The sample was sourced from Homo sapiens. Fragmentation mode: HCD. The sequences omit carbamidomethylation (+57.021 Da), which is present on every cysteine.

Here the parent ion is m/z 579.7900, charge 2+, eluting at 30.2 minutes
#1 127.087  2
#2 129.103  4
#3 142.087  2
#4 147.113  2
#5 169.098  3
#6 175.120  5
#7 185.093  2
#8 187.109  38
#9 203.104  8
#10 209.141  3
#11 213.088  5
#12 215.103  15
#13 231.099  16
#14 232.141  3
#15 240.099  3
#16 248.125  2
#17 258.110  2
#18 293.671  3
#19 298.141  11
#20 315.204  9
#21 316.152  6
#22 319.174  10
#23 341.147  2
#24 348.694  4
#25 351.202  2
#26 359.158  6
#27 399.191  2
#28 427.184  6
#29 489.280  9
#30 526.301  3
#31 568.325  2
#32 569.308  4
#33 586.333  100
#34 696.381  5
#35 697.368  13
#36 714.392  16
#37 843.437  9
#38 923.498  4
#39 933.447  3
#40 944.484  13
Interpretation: DVTEQPGLSGR
Probability: 0.90
Lower-ranked matches: n/a
PTMs: none; Formula: C47H79N15O19; Mass error: -1.9 ppm; Cleavages seen: 8 of 10; Source protein: Thioredoxin-related transmembrane protein 1 (TMX1, Q9H3N1); Organism: Homo sapiens; Measured neutral mass: 1157.565 Da; Order not fixed by the main ion series: D1-V2, G7-L8
Ion assignments:
175.120,y1
232.141,y2
319.174,y3
489.280,y5
586.333,y6
293.671,y6(2+)
714.392,y7
843.437,y8
944.484,y9
215.103,b2
316.152,b3
568.325,y6-18
569.308,y6-17
696.381,y7-18
697.368,y7-17
348.694,y7-18(2+)
298.141,b3-18
427.184,b4-18
187.109,a2
203.104,internal TE-28
213.088,internal TE-18
231.099,internal TE
240.099,internal EQ-18
258.110,internal EQ
341.147,internal TEQ-18
359.158,internal TEQ